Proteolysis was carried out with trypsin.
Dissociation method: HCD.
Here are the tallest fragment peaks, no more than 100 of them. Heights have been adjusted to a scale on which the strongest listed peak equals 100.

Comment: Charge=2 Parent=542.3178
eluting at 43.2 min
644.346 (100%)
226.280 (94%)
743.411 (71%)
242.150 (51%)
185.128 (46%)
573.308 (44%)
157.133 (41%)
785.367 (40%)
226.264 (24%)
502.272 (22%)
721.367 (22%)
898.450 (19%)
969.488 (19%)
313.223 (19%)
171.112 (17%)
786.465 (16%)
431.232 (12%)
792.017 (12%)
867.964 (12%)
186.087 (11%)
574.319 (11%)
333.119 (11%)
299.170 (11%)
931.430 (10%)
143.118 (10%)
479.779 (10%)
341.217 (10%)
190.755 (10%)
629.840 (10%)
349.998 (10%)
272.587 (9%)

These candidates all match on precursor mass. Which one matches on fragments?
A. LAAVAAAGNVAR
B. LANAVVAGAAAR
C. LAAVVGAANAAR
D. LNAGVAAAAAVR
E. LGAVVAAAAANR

E; LGAVVAAAAANR. In terms of matched b and y ions, the counts are 1 for A, 2 for B, 4 for C, 1 for D and 8 for E.

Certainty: secure
Peak assignments: 431.232 is y4+ | 502.272 is y5+ | 573.308 is y6+ | 644.346 is y7+ | 743.411 is y8+ | 171.112 is b2+ | 242.150 is b3+ | 341.217 is b4+ | 143.118 is a2+ | 313.223 is a4+ | 186.087 is internal-AN